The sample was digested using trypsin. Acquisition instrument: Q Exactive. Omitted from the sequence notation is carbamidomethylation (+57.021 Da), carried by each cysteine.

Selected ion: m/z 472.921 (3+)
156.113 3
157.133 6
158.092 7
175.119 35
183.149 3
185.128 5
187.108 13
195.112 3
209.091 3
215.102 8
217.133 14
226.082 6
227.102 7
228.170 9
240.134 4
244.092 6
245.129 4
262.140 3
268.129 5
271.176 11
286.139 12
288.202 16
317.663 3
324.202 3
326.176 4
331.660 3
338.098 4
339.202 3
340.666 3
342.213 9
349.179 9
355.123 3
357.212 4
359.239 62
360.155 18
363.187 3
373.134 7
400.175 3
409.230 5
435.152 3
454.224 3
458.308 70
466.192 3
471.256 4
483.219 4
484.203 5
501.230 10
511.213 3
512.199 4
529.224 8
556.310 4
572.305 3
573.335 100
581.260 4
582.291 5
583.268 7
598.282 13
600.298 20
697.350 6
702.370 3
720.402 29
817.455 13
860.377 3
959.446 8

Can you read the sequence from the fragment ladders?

The precursor is at m/z 472.921, its charge is 3+, and its neutral mass is 1415.741 Da.

y series | from C-terminus | start H2O + H+ (19.018):
y1 175.119: +156.101 = R
y2 288.202: +113.083 = L/I
y3 359.239: +71.037 = A
y4 458.308: +99.069 = V
y5 573.335: +115.027 = D
y6 720.402: +147.067 = F
y7 817.455: +97.053 = P
The gap from the last y ion to the whole peptide (MH+) is 599.29, which corresponds to an unread stretch

The b ions, taken from the N-terminus, build up from a proton (1.007):
b2 228.170: +227.163 = a gap (could be K + V, in either order)
b3 357.212: +129.042 = E
b4 471.256: +114.044 = N
b5 600.298: +129.042 = E
b6 697.350: +97.052 = P
b8 959.446: +262.096 = a gap (could be D + F, or M + M, in either order)

That gives <gap 227.163>ENEPFDVALR; these steps do not settle the rest. Mass does not tell L from I, so L stands for either.

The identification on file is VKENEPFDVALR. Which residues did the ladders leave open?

227.163 Da is VK, whose residues add up to 227.163.
Peptide mass: 1415.741 Da (calculated).

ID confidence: 0.99
Peak labels:
157.133 AL-28 internal
158.092 y1-17
175.119 y1
185.128 AL internal
187.108 DV-28 internal
209.091 EP-18 internal
215.102 DV internal
217.133 PF-28 internal
226.082 EN-18 internal
227.102 EP internal
228.170 b2
244.092 EN internal
245.129 PF internal
271.176 y2-17
286.139 DVA internal
288.202 y2
339.202 b3-18
340.666 b6-17(2+)
342.213 y3-17
349.179 b6(2+)
355.123 ENE-18 internal
357.212 b3
359.239 y3
360.155 PFD internal
373.134 ENE internal
409.230 y7(2+)
454.224 b4-17
458.308 y4
471.256 b4
501.230 KENE internal
556.310 y5-17
572.305 a5
573.335 y5
582.291 b5-18
583.268 b5-17
600.298 b5
697.350 b6
720.402 y6
817.455 y7
959.446 b8